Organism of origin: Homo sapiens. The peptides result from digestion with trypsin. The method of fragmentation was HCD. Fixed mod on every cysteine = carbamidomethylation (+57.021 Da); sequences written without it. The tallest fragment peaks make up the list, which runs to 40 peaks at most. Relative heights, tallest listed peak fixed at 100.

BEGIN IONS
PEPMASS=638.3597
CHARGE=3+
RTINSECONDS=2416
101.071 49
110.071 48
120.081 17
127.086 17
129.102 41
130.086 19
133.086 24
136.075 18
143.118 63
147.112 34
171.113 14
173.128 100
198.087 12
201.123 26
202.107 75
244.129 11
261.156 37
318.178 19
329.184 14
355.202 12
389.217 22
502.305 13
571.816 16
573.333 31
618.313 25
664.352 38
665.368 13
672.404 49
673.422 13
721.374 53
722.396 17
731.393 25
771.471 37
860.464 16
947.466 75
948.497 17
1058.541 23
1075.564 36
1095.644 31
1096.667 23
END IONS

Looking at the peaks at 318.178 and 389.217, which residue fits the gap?
Taking the difference yields 71.039, in agreement with alanine (A), residue mass 71.037.

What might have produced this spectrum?
ELRQHGPPNIVVAIAGNK, very high

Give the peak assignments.
101.071: immonium Q; 110.071: immonium H; 129.102: y1-H2O+; 130.086: y1-NH3+; 147.112: y1+; 244.129: y2-NH3+; 261.156: y2+; 318.178: y3+; 389.217: y4+; 502.305: y5+; 571.816: b10++; 573.333: y6+; 664.352: b5+; 672.404: y7+; 721.374: b6+; 771.471: y8+; 1095.644: y11+

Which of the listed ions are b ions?
b5, b6 and b10.

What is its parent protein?
Ras-related protein Rab-22A (RAB22A, Q9UL26), residues 102 to 119.

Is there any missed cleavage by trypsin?
No cut occurred after R3, so the count is 1.

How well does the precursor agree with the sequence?
m/z calculated: 638.3620. Resulting error: -3.7 ppm.